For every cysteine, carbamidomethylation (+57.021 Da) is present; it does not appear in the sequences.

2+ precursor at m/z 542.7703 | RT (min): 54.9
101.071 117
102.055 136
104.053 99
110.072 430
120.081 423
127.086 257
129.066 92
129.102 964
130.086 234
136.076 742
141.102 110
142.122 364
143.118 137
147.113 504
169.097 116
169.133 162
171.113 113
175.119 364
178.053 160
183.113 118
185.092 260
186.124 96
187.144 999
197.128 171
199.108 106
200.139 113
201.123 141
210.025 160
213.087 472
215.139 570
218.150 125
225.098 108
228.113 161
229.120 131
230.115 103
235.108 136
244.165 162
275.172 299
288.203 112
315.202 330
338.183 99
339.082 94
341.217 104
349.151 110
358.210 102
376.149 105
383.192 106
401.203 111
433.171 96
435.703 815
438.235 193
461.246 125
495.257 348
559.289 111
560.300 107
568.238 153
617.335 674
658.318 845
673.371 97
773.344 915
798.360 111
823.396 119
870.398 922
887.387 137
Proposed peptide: ITPDYGYGAK
Confidence in the match: almost certain
Not ruled out: nothing close
Formula: C50H73N11O16 | Intensity explained: 61% | Bonds covered: 8 of 9 | Residues the ladder does not order: I1-T2
Fragment assignments:
101.071 117 internal-GA-CO
102.055 136 none
104.053 99 none
110.072 430 none
120.081 423 none
127.086 257 none
129.066 92 internal-GA
129.102 964 y1-H2O
130.086 234 y1-NH3
136.076 742 imm Y
141.102 110 none
142.122 364 none
143.118 137 none
147.113 504 y1
169.097 116 none
169.133 162 none
171.113 113 internal-TP-CO
175.119 364 none
178.053 160 none
183.113 118 none
185.092 260 internal-PD-CO
186.124 96 none
187.144 999 a2
197.128 171 b2-H2O
199.108 106 internal-TP
200.139 113 y2-H2O
201.123 141 y2-NH3
210.025 160 none
213.087 472 internal-PD
215.139 570 b2
218.150 125 y2
225.098 108 none
228.113 161 none
229.120 131 none
230.115 103 none
235.108 136 none
244.165 162 none
275.172 299 y3
288.203 112 none
315.202 330 none
338.183 99 none
339.082 94 none
341.217 104 none
349.151 110 internal-GYGA
358.210 102 none
376.149 105 internal-PDY
383.192 106 none
401.203 111 none
433.171 96 internal-PDYG
435.703 815 y8 2+
438.235 193 y4
461.246 125 none
495.257 348 y5
559.289 111 none
560.300 107 none
568.238 153 none
617.335 674 none
658.318 845 y6
673.371 97 none
773.344 915 y7
798.360 111 none
823.396 119 none
870.398 922 y8
887.387 137 none

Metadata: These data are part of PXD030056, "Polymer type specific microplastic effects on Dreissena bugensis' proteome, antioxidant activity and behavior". The sample comes from Dreissena rostriformis bugensis. Conditions of this sample: material: digestive gland. The digest was prepared with trypsin. Instrument of acquisition: Q Exactive HF-X.